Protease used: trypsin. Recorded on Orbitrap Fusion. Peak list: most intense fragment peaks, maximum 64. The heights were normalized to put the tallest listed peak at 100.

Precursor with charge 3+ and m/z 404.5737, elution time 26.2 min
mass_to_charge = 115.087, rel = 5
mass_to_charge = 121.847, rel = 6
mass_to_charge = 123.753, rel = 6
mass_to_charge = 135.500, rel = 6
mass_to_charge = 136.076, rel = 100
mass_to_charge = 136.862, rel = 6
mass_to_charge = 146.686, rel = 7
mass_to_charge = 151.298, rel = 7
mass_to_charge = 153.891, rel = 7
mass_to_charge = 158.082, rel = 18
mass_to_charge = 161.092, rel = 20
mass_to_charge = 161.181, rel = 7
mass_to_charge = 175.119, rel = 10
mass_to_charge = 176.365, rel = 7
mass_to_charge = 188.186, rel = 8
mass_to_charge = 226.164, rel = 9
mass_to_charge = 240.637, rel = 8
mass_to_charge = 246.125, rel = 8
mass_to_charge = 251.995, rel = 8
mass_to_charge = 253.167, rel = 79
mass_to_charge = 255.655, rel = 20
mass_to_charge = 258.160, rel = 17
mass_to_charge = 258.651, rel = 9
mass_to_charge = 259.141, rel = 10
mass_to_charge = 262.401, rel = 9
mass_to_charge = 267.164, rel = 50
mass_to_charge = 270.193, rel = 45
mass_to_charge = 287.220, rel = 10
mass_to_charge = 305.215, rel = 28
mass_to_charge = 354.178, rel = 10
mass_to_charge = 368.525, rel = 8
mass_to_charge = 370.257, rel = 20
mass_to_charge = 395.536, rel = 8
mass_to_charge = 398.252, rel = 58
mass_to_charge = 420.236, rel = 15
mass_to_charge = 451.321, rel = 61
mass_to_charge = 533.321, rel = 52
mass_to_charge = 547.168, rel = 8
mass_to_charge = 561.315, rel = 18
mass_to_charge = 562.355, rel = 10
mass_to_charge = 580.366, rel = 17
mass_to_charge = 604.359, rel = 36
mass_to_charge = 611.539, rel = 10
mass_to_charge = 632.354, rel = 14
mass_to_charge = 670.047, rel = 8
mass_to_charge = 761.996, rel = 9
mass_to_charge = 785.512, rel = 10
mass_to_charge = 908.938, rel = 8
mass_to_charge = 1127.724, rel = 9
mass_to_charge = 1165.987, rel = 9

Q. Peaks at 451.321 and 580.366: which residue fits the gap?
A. For a gap of 129.045, the match is glutamate (E), with residue mass 129.043.

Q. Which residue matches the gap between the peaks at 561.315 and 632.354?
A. gap=71.039; residue=alanine (A); residue mass=71.037

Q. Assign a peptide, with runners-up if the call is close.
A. LRQYAEK[+304.2071]
Match probability: 0.95

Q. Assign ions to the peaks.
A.
136.076,imm. Y
226.164,y1++
253.167,b2-NH3
270.193,b2
305.215,intact tag
370.257,a3
398.252,b3
451.321,y1
533.321,a4
561.315,b4
562.355,y2-H2O
580.366,y2
604.359,a5
632.354,b5

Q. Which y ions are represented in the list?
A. y1 and y2.

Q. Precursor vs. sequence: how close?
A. Theoretical m/z 404.5738; mass error -0.2 ppm.